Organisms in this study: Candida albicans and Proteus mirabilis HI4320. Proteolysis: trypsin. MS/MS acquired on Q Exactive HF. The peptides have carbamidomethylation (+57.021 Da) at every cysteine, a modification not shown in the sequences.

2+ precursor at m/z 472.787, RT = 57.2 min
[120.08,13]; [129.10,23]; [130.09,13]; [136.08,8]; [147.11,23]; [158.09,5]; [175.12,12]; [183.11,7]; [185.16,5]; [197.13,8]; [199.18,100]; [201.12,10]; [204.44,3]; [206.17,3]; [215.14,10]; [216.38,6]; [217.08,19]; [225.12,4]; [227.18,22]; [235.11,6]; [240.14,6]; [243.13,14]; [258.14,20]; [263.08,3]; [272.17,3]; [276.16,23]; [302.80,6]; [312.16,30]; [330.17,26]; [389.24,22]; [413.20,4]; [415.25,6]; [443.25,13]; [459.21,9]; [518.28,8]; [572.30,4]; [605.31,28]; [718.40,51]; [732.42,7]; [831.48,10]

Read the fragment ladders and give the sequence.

With m/z 472.787 and charge 2+, the precursor has a neutral mass of 943.559 Da.

With water plus a proton (19.018) as the starting point, the y ladder from the C-terminus reads:
y1 147.11: +128.09 = K
y2 276.16: +129.05 = E
y3 389.24: +113.08 = L/I
y4 518.28: +129.04 = E
y5 605.31: +87.03 = S
y6 718.40: +113.09 = L/I
y7 831.48: +113.08 = L/I
From: last y ion; to: whole peptide (MH+); difference: 113.09 = L/I

Peptide match IIISELEK; calc. mass 943.559 Da. The ladders do not distinguish L from I.

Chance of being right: 99%
Labelled peaks: {"129.10": "y1-H2O", "130.09": "y1-NH3", "147.11": "y1", "183.11": "int(IS-H2O)", "199.18": "a2", "201.12": "int(IS)", "215.14": "int(EL-CO)", "217.08": "int(SE)", "225.12": "int(EL-H2O)", "227.18": "b2", "243.13": "int(EL)", "258.14": "y2-H2O", "276.16": "y2", "312.16": "int(ISE-H2O)", "330.17": "int(ISE)", "389.24": "y3", "443.25": "int(IISE)", "459.21": "int(SELE)", "518.28": "y4", "605.31": "y5", "718.40": "y6", "831.48": "y7"}